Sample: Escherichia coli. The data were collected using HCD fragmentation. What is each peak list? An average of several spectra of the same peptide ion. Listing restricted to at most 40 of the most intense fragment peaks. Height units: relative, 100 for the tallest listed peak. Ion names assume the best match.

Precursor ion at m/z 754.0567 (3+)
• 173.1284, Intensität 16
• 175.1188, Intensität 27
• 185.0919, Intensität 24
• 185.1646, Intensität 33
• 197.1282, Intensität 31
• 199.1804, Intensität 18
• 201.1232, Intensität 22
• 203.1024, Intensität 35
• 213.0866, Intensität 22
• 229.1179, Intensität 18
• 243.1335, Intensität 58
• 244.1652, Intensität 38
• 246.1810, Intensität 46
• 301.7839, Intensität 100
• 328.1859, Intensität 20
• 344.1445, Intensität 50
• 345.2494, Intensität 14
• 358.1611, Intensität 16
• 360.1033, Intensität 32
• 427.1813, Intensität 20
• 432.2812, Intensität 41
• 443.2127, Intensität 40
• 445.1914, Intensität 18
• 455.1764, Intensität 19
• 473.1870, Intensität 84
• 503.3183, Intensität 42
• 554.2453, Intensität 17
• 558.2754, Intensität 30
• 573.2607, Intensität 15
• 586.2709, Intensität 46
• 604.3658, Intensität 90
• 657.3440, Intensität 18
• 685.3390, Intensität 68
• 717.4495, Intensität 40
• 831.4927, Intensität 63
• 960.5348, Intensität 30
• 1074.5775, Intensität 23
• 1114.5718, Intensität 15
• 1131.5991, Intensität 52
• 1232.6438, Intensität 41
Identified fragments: 173.1284 -> y3++; 201.1232 -> internal DI-CO; 229.1179 -> internal DI; 243.1335 -> b2+; 246.1810 -> y2+; 328.1859 -> internal DIV; 344.1445 -> internal DDI; 345.2494 -> y3+; 358.1611 -> b3+; 360.1033 -> internal EDD; 432.2812 -> y4+; 443.2127 -> internal DDIV; 445.1914 -> a4+; 455.1764 -> b4-H2O+; 473.1870 -> b4+; 503.3183 -> y5+; 558.2754 -> a5+; 586.2709 -> b5+; 604.3658 -> y6+; 657.3440 -> a6+; 685.3390 -> b6+; 717.4495 -> y7+; 831.4927 -> y8+; 960.5348 -> y9+; 1074.5775 -> y10+; 1114.5718 -> y11-NH3+; 1131.5991 -> y11+; 1232.6438 -> y12+
Candidate peptides:
1. IEDDIVITETGNENLTASVVK (99%)
Elemental formula: C96H162N24O38
Intensity explained: 74%
Bond coverage: 16 of 20
Source protein: Xaa-Pro aminopeptidase (pepP, P15034)
Organism: Escherichia coli
Order taken from the database: I1-E2, I7-E9, V20-K21